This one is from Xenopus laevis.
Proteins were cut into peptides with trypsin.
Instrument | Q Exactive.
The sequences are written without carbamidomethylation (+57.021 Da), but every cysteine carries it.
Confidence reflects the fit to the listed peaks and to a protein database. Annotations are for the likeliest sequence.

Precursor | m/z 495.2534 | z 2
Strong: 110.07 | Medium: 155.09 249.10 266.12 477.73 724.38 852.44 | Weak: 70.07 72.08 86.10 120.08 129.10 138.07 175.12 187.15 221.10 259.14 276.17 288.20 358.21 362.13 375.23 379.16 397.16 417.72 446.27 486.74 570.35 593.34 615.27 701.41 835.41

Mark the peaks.
72.08 [Imm-V], 110.07 [Imm-H], 120.08 [Imm-F], 175.12 [y1], 249.10 [b2-NH3], 259.14 [y2-NH3], 266.12 [b2], 276.17 [y2], 358.21 [y3-NH3], 375.23 [y3], 379.16 [b3-H2O], 397.16 [b3], 417.72 [y7-H2O 2+], 446.27 [y4], 486.74 [p-NH3 2+], 593.34 [y5], 615.27 [b5], 724.38 [y6], 835.41 [y7-NH3], 852.44 [y7]

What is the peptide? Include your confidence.
HQMFAVTR
Probability correct: 0.99

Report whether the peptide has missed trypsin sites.
No missed sites.

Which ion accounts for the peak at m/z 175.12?
The signal at m/z 175.12 corresponds to y1, namely the last residue (R), charge 1+.

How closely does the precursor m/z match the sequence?
Using the theoretical m/z of 495.2529, one obtains an error of +1.0 ppm.

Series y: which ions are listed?
y1, y2, y3, y4, y5, y6 and y7.